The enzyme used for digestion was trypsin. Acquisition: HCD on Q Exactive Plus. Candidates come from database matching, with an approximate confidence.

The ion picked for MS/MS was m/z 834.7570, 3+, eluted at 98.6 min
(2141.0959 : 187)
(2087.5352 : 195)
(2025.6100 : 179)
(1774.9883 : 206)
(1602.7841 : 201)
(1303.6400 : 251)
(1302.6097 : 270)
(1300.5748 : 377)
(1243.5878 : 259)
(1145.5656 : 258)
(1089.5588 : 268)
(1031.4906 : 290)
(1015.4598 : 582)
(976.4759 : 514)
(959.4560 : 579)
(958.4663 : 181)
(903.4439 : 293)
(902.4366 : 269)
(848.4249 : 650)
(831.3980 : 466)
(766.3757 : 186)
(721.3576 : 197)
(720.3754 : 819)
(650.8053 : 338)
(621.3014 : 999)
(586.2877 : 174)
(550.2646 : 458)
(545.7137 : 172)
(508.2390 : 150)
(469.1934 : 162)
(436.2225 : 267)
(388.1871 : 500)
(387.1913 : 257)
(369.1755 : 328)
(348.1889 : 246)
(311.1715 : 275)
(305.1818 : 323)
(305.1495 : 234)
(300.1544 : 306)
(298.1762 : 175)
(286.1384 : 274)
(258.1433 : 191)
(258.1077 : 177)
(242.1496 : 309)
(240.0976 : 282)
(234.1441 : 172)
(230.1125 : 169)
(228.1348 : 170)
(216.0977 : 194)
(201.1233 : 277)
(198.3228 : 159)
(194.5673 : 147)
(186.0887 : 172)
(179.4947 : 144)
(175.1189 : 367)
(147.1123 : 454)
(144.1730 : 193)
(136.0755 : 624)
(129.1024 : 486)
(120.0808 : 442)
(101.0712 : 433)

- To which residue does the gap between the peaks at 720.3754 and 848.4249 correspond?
  Gap of 128.0495 observed, consistent with residue mass 128.0586 for glutamine (Q).

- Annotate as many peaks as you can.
  147.1123  y1 +K
305.1818  y3 +SA
436.2225  y4 +M
550.2646  y5 +N
621.3014  y6 +A
720.3754  y7 +V
848.4249  y8 +Q
976.4759  y9 +Q
1089.5588  y10 +L
286.1384  b3 +DGL
387.1913  b4 +T
586.2877  b6 +QA
1015.4598  b10
508.2390  b10++
1243.5878  b12 +LD
650.8053  b13++ +G
129.1024  y1-H2O
201.1233  y2-NH3
831.3980  y8-NH3
958.4663  y9-H2O
959.4560  y9-NH3
369.1755  b4-H2O
258.1433  a3
186.0887  int(AN)
228.1348  int(QV)
230.1125  int(TQ)
242.1496  int(LQ)
300.1544  int(DAL)
101.0712  imm. Q

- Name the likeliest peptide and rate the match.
  DGLTQADKDALDGLLQQVANMSAK, 99%

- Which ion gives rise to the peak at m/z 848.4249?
  Ion y8 is the peak at m/z 848.4249: the last 8 residues (QVANMSAK), charge 1+.